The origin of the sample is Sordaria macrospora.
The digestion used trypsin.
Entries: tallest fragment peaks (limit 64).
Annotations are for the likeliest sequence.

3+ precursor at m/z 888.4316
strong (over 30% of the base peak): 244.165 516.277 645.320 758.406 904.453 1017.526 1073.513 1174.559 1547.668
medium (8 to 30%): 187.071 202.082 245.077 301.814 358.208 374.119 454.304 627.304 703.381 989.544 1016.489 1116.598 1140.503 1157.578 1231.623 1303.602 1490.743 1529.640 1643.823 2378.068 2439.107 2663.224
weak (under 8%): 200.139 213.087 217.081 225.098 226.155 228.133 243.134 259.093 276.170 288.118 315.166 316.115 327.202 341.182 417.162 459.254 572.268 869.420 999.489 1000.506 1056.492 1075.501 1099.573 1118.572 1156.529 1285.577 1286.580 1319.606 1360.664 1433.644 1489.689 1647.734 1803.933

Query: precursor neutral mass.
That works out to 2662.273 Da: (m/z − 1.00728) × 3.

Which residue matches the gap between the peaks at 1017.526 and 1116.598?
Gap: 99.072 | Match: valine (V) | Residue mass: 99.068

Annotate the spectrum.
internal GE 187.071, internal NL-CO 200.139, internal SN 202.082, internal ES 217.081, y2-H2O+ 226.155, internal NL 228.133, internal EL 243.134, y2+ 244.165, internal DE 245.077, internal EE 259.093, b2+ 276.170, internal ETG 288.118, internal SNL 315.166, internal GEE 316.115, internal NLV 327.202, y3-NH3+ 341.182, y3+ 358.208, internal DEE 374.119, internal EETG 417.162, y4+ 459.254, y5+ 516.277, y6-H2O+ 627.304, y6+ 645.320, b7+ 703.381, y7+ 758.406, b9+ 904.453, a10+ 989.544, b10-NH3+ 1000.506, y9+ 1016.489, b10+ 1017.526, y10-NH3+ 1056.492, y10+ 1073.513, b11-NH3+ 1099.573, b11+ 1116.598, y11+ 1174.559, b12+ 1231.623, y12-H2O+ 1285.577, y12-NH3+ 1286.580, y12+ 1303.602, b13+ 1360.664, y14-H2O+ 1529.640, y14+ 1547.668

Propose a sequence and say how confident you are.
{"FKGLAGESNLVDEETGEELEGTNPK": 0.99}